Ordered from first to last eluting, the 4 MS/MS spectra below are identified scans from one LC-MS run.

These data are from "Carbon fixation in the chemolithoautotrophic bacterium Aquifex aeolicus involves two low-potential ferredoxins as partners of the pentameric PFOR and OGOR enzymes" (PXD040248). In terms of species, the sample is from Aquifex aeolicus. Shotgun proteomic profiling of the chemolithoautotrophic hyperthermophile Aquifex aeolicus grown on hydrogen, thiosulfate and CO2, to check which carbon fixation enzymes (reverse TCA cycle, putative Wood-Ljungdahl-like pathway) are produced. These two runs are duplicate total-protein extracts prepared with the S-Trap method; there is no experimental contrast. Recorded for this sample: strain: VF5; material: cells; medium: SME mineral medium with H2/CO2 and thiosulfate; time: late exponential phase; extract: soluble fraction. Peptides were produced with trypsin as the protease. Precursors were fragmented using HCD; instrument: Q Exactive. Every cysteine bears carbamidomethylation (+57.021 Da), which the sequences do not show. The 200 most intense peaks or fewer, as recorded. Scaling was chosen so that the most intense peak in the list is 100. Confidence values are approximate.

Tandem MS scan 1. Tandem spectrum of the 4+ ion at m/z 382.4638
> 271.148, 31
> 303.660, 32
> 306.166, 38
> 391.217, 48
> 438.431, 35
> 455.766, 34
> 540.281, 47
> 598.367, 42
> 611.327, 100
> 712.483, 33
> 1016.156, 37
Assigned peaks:
  540.28 y4
  611.33 y5 +A
  306.17 y5^2
  391.22 y7^2 +GI
Best hit: DFKELIGIAHRVE (90%)
Molecular formula: C69H111N19O20
Matched intensity: 49%
Backbone bonds with an ion: 3 of 12
Precursor neutral mass: 1525.826 Da
Order taken from the database: D1-I6, G7-I8, H10-E13

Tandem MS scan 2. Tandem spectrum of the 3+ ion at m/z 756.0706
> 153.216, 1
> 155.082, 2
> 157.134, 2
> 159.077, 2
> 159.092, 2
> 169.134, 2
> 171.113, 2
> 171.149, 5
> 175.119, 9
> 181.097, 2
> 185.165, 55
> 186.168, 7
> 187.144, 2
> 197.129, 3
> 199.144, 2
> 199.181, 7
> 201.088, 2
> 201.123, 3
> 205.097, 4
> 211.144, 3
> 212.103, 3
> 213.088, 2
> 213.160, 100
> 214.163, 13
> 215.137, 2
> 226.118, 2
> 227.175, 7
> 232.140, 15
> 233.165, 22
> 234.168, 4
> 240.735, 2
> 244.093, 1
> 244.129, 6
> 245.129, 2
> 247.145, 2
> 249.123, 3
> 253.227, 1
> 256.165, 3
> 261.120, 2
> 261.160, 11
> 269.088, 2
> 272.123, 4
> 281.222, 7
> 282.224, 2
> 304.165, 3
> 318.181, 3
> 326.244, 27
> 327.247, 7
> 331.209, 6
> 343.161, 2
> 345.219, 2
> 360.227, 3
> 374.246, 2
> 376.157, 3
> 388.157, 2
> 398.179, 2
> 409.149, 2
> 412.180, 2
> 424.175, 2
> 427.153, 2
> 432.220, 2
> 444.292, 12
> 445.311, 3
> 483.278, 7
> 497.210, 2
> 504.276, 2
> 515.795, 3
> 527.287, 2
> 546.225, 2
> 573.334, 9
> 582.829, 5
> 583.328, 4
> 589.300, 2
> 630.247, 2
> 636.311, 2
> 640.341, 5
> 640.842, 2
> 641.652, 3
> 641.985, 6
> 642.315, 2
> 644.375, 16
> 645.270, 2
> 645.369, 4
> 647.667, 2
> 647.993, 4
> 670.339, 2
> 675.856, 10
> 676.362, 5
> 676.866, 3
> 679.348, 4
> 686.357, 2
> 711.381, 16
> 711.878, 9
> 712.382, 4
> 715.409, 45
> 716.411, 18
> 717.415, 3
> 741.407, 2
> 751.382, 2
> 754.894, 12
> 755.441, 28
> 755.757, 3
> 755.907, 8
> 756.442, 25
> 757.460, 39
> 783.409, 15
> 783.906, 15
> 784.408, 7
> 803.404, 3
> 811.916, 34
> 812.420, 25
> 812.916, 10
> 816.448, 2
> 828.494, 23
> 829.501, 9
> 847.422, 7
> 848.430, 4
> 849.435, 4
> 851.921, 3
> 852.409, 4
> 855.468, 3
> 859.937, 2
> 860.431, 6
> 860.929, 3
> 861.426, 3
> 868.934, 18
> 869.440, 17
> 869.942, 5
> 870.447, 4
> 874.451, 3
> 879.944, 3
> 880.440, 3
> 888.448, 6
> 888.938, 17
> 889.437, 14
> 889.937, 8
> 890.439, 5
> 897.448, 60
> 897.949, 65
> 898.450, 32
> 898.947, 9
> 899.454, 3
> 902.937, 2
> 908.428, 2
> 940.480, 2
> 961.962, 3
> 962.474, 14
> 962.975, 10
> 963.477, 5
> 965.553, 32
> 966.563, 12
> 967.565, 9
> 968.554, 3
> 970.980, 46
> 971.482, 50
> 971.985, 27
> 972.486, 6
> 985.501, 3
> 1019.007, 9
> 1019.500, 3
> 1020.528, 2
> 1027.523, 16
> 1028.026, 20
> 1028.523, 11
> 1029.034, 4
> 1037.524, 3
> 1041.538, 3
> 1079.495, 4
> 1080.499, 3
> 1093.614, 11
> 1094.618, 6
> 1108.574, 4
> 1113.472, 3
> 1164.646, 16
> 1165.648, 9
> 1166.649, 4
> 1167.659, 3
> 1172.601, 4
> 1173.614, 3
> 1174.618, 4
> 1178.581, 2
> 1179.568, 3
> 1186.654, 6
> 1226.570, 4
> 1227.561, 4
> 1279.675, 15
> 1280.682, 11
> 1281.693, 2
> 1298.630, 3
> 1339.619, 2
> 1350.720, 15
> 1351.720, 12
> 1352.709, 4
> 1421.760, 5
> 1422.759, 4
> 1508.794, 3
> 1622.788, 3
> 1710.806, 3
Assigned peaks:
  175.12 y1 +R
  232.14 y2 +G
  331.21 y3 +V
  444.29 y4 +L
  573.33 y5 +E
  715.41 y7 +AA
  828.49 y8 +I
  965.55 y9 +H
  483.28 y9^2
  1093.61 y10 +Q
  1164.65 y11 +A
  582.83 y11^2
  1279.68 y12 +D
  640.34 y12^2
  1350.72 y13 +A
  675.86 y13^2
  1421.76 y14 +A
  711.38 y14^2
  1508.79 y15 +S
  783.41 y16^2 +G
  868.93 y18^2 +NG
  897.45 y19^2 +G
  970.98 y20^2 +F
  1027.52 y21^2 +L
  213.16 b2 +VL
  326.24 b3 +L
  644.38 b6 +FGN
  811.92 b17^2
  859.94 y18-H2O^2
  860.43 y18-NH3^2
  888.45 y19-H2O^2
  888.94 y19-NH3^2
  962.47 y20-NH3^2
  1019.01 y21-NH3^2
  803.40 b17-NH3^2
  185.17 a2
  159.08 SA internal
  199.18 LL-CO internal
  201.09 AE internal
  205.10 FG internal
  227.18 LL internal
  233.17 LF-CO internal
  256.17 IAA internal
  261.16 LF internal
  272.12 AAE internal
  318.18 LFG internal
  374.25 LLF internal
  186.17 a2 isotope
  214.16 b2 isotope
  234.17 LF-CO internal isotope
  327.25 b3 isotope
  583.33 y11^2 isotope
  640.84 y12^2 isotope
  676.36 y13^2 isotope
  676.87 y13^2 2nd isotope
  711.88 y14^2 isotope
  712.38 y14^2 2nd isotope
  716.41 y7 isotope
  717.42 y7 2nd isotope
  783.91 y16^2 isotope
  784.41 y16^2 2nd isotope
  812.42 b17^2 isotope
  812.92 b17^2 2nd isotope
  829.50 y8 isotope
  860.93 y18-NH3^2 isotope
  861.43 y18-NH3^2 2nd isotope
  869.44 y18^2 isotope
  869.94 y18^2 2nd isotope
  870.45 y18^2 3rd isotope
  889.44 y19-NH3^2 isotope
  889.94 y19-NH3^2 2nd isotope
  890.44 y19-NH3^2 3rd isotope
  897.95 y19^2 isotope
  898.45 y19^2 2nd isotope
  898.95 y19^2 3rd isotope
  962.98 y20-NH3^2 isotope
  963.48 y20-NH3^2 2nd isotope
  966.56 y9 isotope
  967.57 y9 2nd isotope
  971.48 y20^2 isotope
  971.99 y20^2 2nd isotope
  972.49 y20^2 3rd isotope
  1019.50 y21-NH3^2 isotope
  1028.03 y21^2 isotope
  1028.52 y21^2 2nd isotope
  1094.62 y10 isotope
  1165.65 y11 isotope
  1166.65 y11 2nd isotope
  1167.66 y11 3rd isotope
  1280.68 y12 isotope
  1281.69 y12 2nd isotope
  1351.72 y13 isotope
  1422.76 y14 isotope
Best hit: VLLFGNGGSAADAQHIAAELVGR (99%)
Molecular formula: C99H160N30O31
Matched intensity: 76%
Backbone bonds with an ion: 21 of 22
Precursor neutral mass: 2265.190 Da
Order taken from the database: V1-L2

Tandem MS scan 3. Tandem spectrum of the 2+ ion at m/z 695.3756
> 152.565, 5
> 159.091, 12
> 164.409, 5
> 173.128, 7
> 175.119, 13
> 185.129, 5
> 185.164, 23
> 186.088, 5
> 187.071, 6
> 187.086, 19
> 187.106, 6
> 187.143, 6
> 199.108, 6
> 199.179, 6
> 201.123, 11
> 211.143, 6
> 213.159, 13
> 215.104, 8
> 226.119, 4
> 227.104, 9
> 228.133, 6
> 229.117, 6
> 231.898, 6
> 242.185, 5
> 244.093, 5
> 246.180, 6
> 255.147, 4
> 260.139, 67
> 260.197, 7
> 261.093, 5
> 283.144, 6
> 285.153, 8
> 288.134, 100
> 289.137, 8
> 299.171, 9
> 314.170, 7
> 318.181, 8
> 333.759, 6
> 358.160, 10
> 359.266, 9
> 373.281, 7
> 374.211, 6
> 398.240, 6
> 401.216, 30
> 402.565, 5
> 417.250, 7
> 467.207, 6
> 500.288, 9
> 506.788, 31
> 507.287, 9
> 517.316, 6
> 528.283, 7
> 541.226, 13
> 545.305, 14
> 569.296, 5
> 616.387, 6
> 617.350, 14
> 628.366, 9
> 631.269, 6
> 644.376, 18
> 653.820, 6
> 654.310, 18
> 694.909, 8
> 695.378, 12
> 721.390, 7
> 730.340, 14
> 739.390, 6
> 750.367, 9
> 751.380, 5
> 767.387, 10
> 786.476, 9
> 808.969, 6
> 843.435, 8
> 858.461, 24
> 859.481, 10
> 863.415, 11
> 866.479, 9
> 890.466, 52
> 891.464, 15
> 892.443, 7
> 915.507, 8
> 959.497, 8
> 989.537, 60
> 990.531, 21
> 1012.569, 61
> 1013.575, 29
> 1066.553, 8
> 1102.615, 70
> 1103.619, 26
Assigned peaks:
  260.20 y2 +LK
  373.28 y3 +I
  617.35 y5 +DE
  890.47 y7 +CL
  989.54 y8 +V
  1102.62 y9 +L
  288.13 b2 +TW
  401.22 b3 +L
  500.29 b4 +V
  242.19 y2-H2O
  260.14 a2
  695.38 prec^2
  358.16 LDE internal
  159.09 imm W
  289.14 b2 isotope
  891.46 y7 isotope
  1103.62 y9 isotope
Best hit: TWLVCLDEILK (99%)
Molecular formula: C64H104N14O18S
Matched intensity: 42%
Backbone bonds with an ion: 6 of 10
Precursor neutral mass: 1388.737 Da
Order taken from the database: T1-W2, C5-L6, D7-E8, L10-K11
Probably mixed in: VQGLFVVDVLPEENAILVK (3+), giving b2 228.13, y2 246.18, b3 285.15, y3 359.27, b4 398.24, b5 545.31, b6 644.38, y7 786.48, y9 1012.57

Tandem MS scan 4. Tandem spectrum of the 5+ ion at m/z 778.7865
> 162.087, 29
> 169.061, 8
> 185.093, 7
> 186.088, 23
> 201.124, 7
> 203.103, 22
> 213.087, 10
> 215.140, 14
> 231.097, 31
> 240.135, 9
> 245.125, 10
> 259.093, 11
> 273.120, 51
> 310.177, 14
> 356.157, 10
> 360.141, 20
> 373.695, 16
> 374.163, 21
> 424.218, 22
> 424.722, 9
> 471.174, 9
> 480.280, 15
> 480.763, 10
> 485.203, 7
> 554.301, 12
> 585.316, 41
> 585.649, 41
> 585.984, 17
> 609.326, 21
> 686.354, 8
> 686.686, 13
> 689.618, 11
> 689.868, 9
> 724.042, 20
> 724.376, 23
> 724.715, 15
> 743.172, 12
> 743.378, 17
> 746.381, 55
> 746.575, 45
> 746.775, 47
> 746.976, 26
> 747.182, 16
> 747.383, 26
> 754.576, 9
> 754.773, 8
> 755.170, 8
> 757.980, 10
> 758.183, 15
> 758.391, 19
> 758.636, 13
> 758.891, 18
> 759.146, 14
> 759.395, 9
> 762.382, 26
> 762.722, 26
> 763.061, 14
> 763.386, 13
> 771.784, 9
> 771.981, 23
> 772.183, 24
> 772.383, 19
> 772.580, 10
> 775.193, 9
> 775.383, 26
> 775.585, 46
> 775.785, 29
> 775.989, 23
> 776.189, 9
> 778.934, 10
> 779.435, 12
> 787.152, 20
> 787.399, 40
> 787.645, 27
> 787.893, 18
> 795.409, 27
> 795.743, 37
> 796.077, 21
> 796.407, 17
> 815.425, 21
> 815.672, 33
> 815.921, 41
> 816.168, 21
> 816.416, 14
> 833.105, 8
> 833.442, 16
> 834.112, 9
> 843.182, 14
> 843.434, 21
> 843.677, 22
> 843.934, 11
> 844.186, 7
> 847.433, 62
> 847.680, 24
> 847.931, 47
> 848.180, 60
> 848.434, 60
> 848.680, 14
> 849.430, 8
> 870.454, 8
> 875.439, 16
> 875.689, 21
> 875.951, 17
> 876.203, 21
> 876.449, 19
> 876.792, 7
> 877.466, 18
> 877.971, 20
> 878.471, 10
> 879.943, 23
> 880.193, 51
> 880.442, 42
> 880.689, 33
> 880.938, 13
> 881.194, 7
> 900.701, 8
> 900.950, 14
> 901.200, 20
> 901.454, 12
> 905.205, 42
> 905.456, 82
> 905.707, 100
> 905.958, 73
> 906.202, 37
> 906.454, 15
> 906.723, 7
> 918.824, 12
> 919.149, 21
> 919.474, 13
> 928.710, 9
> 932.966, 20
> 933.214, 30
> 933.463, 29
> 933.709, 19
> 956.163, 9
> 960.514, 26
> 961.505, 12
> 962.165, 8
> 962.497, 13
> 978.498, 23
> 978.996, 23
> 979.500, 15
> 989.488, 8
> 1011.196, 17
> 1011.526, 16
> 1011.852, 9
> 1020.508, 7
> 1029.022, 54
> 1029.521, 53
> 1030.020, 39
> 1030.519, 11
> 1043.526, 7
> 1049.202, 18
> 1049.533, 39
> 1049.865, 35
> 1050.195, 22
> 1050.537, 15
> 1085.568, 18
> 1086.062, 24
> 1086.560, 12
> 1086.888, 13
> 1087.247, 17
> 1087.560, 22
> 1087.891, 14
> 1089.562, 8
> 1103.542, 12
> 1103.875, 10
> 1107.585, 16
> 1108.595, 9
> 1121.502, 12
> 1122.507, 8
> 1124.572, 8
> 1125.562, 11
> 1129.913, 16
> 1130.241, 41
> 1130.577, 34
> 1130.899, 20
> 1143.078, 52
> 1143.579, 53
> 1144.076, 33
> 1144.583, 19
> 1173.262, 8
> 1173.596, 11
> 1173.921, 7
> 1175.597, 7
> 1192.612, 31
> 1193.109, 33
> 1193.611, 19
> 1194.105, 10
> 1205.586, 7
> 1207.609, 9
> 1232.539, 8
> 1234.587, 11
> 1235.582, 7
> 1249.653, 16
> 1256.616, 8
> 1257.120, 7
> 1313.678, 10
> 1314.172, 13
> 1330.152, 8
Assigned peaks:
  310.18 y2 +YK
  480.28 y4 +GI
  609.33 y5 +E
  746.38 y6 +H
  373.70 y6^2
  847.43 y7 +T
  424.22 y7^2
  960.51 y8 +I
  480.76 y8^2
  1107.59 y9 +F
  554.30 y9^2
  877.47 y14^2
  585.32 y14^3
  978.50 y16^2 +SD
  1029.02 y17^2 +T
  686.35 y17^3
  1085.57 y18^2 +I
  724.04 y18^3
  1143.08 y19^2 +D
  762.38 y19^3
  1192.61 y20^2 +V
  795.41 y20^3
  833.11 y21^3 +I
  1313.68 y22^2 +E
  918.82 y23^3 +K
  1049.20 y26^3 +DFE
  1129.91 y28^3 +EI
  273.12 b3 +SGQ
  374.16 b4 +T
  1089.56 y9-H2O
  1020.51 y17-NH3^2
  356.16 b4-H2O
  485.20 b5-H2O
  245.13 a3
  775.19 prec-H2O^5
  775.38 prec-NH3^5
  360.14 TEE internal
  424.72 y7^2 isotope
  585.65 y14^3 isotope
  585.98 y14^3 2nd isotope
  686.69 y17^3 isotope
  724.38 y18^3 isotope
  724.72 y18^3 2nd isotope
  762.72 y19^3 isotope
  763.06 y19^3 2nd isotope
  775.59 prec-NH3^5 isotope
  775.79 prec-NH3^5 2nd isotope
  775.99 prec-NH3^5 3rd isotope
  795.74 y20^3 isotope
  796.08 y20^3 2nd isotope
  796.41 y20^3 3rd isotope
  833.44 y21^3 isotope
  877.97 y14^2 isotope
  878.47 y14^2 2nd isotope
  979.00 y16^2 isotope
  979.50 y16^2 2nd isotope
  1029.52 y17^2 isotope
  1030.02 y17^2 2nd isotope
  1030.52 y17^2 3rd isotope
  1049.53 y26^3 isotope
  1049.87 y26^3 2nd isotope
  1050.20 y26^3 3rd isotope
  1086.06 y18^2 isotope
  1086.56 y18^2 2nd isotope
  1108.60 y9 isotope
  1130.24 y28^3 isotope
  1130.58 y28^3 2nd isotope
  1143.58 y19^2 isotope
  1144.08 y19^2 2nd isotope
  1144.58 y19^2 3rd isotope
  1193.11 y20^2 isotope
  1193.61 y20^2 2nd isotope
  1194.11 y20^2 3rd isotope
  1314.17 y22^2 isotope
Best hit: SGQTEEIDFEKEIVDITSDLRDVYFITHEGIYK (99%)
Molecular formula: C174H265N41O60
Matched intensity: 42%
Backbone bonds with an ion: 20 of 32
Precursor neutral mass: 3888.896 Da
Order taken from the database: S1-Q3, E6-I7, D8-E10, S18-D19, L20-Y24, G30-I31, Y32-K33